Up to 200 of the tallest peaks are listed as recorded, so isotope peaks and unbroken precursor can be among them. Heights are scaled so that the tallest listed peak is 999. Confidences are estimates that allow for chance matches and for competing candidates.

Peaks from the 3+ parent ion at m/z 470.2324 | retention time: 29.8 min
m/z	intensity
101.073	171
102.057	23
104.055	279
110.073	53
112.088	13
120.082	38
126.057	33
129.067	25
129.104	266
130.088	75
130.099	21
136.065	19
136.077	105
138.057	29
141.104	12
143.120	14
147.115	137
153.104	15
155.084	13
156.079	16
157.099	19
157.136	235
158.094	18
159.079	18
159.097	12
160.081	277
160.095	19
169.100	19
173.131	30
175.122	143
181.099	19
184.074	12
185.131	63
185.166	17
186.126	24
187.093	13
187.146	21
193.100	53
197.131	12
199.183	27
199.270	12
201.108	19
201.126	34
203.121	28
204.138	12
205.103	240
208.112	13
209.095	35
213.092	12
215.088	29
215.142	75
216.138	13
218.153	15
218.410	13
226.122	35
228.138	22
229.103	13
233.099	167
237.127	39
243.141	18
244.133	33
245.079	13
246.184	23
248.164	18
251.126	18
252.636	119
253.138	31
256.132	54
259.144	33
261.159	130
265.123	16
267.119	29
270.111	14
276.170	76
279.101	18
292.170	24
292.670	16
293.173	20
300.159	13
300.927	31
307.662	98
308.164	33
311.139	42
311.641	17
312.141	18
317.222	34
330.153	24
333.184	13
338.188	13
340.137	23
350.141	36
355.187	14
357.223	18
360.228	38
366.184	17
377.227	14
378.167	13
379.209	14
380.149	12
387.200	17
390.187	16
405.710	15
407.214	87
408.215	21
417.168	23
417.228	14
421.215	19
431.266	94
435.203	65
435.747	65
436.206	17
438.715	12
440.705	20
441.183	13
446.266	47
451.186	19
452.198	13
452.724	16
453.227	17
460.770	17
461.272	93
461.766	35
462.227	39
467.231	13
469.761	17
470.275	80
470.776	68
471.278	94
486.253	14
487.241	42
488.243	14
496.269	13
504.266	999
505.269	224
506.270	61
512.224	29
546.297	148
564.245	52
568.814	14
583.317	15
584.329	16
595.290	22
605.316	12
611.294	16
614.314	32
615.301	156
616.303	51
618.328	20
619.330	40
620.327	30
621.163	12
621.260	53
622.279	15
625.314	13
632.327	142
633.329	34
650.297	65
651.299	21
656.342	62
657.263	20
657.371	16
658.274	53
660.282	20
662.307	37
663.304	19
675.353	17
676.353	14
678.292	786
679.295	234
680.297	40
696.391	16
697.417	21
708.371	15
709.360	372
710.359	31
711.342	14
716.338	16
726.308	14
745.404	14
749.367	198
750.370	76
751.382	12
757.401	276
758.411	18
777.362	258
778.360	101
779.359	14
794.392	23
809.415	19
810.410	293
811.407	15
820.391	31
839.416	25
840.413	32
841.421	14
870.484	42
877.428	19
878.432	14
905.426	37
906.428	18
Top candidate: RYDEGGVQPMTR, 0.99
Modified residues: none
Theoretical neutral mass: 1407.6565 Da
Matched intensity: 49%
Bond coverage: 9 of 11
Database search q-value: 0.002
Source protein: Pseudouridine synthase (KII88_01245, A0AB35FX89)
Observed mass: 1407.675 Da
Residues the ladder does not order: R1-D3
Fragment assignments: 101.07 = immonium Q, 102.06 = immonium E, 104.06 = immonium M, 112.09 = immonium R-NH3, 129.10 = GV-CO internal, 136.08 = immonium Y, 157.10 = GV internal, 158.09 = y1-NH3, 175.12 = y1, 201.11 = PM-CO internal, 226.12 = QP internal, 228.14 = VQ internal, 229.10 = PM internal, 245.08 = DE internal, 252.64 = y4 2+, 253.14 = y4 2+ isotope, 259.14 = y2-NH3, 276.17 = y2, 279.10 = YD internal, 307.66 = y5-H2O 2+, 308.16 = y5-H2O 2+ isotope, 311.14 = b5 2+, 311.64 = b5 2+ isotope, 312.14 = PMT-H2O internal, 330.15 = PMT internal, 390.19 = y3-NH3, 407.21 = y3, 408.22 = y3 isotope, 435.20 = b3, 436.21 = b3 isotope, 486.25 = y4-H2O, 487.24 = y4-NH3, 488.24 = y4-NH3 isotope, 504.27 = y4, 505.27 = y4 isotope, 506.27 = y4 2nd isotope, 564.25 = b4, 614.31 = y5-H2O, 615.30 = y5-NH3, 616.30 = y5-NH3 isotope, 632.33 = y5, 633.33 = y5 isotope, 650.30 = a6, 651.30 = a6 isotope, 660.28 = b6-H2O, 678.29 = b6, 679.30 = b6 isotope, 680.30 = b6 2nd isotope, 749.37 = a7, 750.37 = a7 isotope, 777.36 = b7, 778.36 = b7 isotope, 779.36 = b7 2nd isotope, 877.43 = a8, 878.43 = a8 isotope, 905.43 = b8, 906.43 = b8 isotope
Apparently also in the isolation window: MTYDAVNK, charge 2, m/z 471.23; its peaks: 147.12 = y1, 233.10 = b2, 261.16 = y2, 360.23 = y3, 431.27 = y4, 546.30 = y5, 709.36 = y6, 810.41 = y7

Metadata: Conditions of this sample: material: bacterial cells; medium: meat simulation medium; time: exponential growth phase. The digesting enzyme was trypsin. Run on Q Exactive HF-X, fragmented with HCD.